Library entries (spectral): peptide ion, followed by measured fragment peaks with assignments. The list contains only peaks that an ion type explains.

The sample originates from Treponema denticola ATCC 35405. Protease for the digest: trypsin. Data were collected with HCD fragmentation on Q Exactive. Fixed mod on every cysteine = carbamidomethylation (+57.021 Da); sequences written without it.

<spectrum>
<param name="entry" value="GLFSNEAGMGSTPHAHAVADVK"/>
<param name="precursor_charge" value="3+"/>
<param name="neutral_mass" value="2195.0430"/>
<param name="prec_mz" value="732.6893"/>
<mz_array>120.081 129.102 130.086 143.118 147.113 171.113 189.070 202.083 207.111 209.105 216.098 226.082 228.171 235.109 235.120 244.093 246.182 258.110 286.141 318.183 331.124 349.152 361.210 372.151 379.210 432.246 443.219 474.264 514.253 522.788 531.313 602.353 645.335 702.333 739.408 774.882 810.456 1044.557 1289.660</mz_array>
<intensity_array>100 26 15 31 29 13 3 8 5 5 3 4 5 4 4 9 39 3 2 4 7 2 5 2 2 8 2 3 4 7 3 6 4 4 9 4 6 15 4</intensity_array>
<assignment>"F immonium" "y1-H2O+" "y1-NH3+" "a2+" "y1+" "b2+" "int. GM" "int. SN" "int. FS-CO" "int. HA" "int. NE-CO" "int. NE-H2O" "y2-H2O+" "int. FS" "int. PH" "int. NE" "y2+" "int. EAG" "int. STP" "b3+" "int. SNE" "int. FSN" "y3+" "int. NEAG" "int. AHAV" "y4+" "int. PHAH" "y9++" "int. PHAHA" "y10++" "y5+" "y6+" "y13++" "y14-NH3++" "y7+" "y16++" "y8+" "y10+" "y13+"</assignment>
</spectrum>
Assignment confidence: secure

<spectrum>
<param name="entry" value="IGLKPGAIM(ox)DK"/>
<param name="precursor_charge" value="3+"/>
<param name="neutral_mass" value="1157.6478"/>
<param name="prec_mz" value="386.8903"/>
<mz_array>129.102 130.086 143.118 147.113 171.113 262.140 345.177 374.192 409.176 438.238 458.263 522.262 529.300 586.322 650.316 683.374 729.367 747.371</mz_array>
<intensity_array>100 8 10 11 3 3 6 3 7 2 2 2 2 4 3 23 2 16</intensity_array>
<assignment>"y1-H2O+" "y1-NH3+" "a2+" "y1+" "b2+" "y2+" "y3-CH4SO+" "y7++" "y3+" "y8++" "y4-CH4SO+" "y4+" "y5-CH4SO+" "y6-CH4SO+" "y6+" "y7-CH4SO+" "y7-H2O+" "y7+"</assignment>
</spectrum>
Assignment confidence: secure